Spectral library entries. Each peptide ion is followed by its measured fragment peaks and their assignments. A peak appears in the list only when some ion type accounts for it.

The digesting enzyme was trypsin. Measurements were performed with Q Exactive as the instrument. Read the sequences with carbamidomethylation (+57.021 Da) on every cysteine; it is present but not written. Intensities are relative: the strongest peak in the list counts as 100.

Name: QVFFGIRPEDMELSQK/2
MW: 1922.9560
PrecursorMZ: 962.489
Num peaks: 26
101.071 27 a1
102.056 7 Imm-E
120.082 92 Imm-F
129.103 66 y1-H2O
130.087 34 y1-NH3
147.113 38 y1
200.140 100 a2
210.124 17 b2-H2O
216.098 17 internal-SQ
228.135 48 b2
257.162 34 y2-H2O
258.145 59 y2-NH3
275.172 20 y2
357.193 8 b3-H2O
358.178 7 b3-NH3
362.205 54 y3
375.204 13 b3
475.288 20 y4
716.338 7 b12-H2O^2+
716.838 24 b12-NH3^2+
735.370 9 y6
848.471 11 b7
1076.494 11 y9
1172.580 12 b10-NH3
1189.597 32 b10
1562.757 16 b13
Match confidence: 0.99

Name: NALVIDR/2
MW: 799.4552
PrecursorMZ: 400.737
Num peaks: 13
112.088 7 Imm-R-NH3
158.093 53 a2
175.119 100 y1
186.088 16 b2
273.120 10 y2-NH3
282.145 5 b3-NH3
290.146 6 y2
299.172 6 b3
386.205 17 y3-NH3
403.232 81 y3
502.301 39 y4
615.387 32 y5
686.425 2 y6
Match confidence: 0.99